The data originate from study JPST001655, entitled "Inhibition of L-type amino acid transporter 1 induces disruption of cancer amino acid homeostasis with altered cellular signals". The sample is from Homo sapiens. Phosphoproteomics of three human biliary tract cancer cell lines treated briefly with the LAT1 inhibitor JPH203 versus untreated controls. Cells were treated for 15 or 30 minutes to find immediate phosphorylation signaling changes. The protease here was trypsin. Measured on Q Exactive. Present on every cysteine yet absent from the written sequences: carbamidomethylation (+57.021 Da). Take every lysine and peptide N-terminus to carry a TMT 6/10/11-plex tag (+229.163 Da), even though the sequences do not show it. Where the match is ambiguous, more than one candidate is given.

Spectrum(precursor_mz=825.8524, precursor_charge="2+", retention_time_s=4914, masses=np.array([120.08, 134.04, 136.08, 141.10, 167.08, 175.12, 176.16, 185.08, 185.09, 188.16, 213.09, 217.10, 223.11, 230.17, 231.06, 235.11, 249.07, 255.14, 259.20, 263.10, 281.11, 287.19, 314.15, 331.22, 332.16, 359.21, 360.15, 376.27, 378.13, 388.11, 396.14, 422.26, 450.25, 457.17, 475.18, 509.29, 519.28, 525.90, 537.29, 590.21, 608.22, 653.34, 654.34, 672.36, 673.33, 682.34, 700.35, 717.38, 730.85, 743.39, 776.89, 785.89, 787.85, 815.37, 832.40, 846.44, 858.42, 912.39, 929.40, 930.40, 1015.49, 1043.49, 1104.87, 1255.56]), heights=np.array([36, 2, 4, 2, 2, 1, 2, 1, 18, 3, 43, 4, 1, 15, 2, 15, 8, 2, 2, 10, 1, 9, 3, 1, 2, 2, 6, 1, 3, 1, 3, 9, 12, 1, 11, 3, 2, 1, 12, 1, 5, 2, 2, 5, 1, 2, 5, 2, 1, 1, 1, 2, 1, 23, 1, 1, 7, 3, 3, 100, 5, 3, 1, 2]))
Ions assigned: 134.04 y1 +D; 249.07 y2 +D; 396.14 y3 +F; 608.22 y5 +PD; 287.19 b1 +G; 450.25 b2 +Y; 537.29 b3 +S; 700.35 b4 +Y; 815.37 b5 +D; 930.40 b6 +D; 1043.49 b7 +I; 1255.56 b9 +PD; 231.06 y2-H2O; 378.13 y3-H2O; 590.21 y5-H2O; 519.28 b3-H2O; 682.34 b4-H2O; 912.39 b6-H2O; 259.20 a1; 422.26 a2; 509.29 a3; 672.36 a4; 1015.49 a7; 185.09 internal PD-CO; 213.09 internal PD; 235.11 internal DF-CO; 263.10 internal DF; 360.15 internal PDF; 475.18 internal PDFD; 120.08 Imm-F; 136.08 Imm-Y; 230.17 tag ion
Candidate: GYSYDDIPDFDD, probability 0.99
Mods: only the fixed ones
Elemental formula: C71[13C]4H100N13[15N]O28
Theoretical neutral mass: 1649.6936 Da
Error: -2.0 ppm
Share of listed intensity explained: 86%
Cleavages seen: 10 of 11
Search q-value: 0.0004
Protein match: Transmembrane protein 230 (TMEM230, Q96A57)
Organism: Homo sapiens
Observed mass: 1649.690 Da
Stretches of unproven order: P8-D9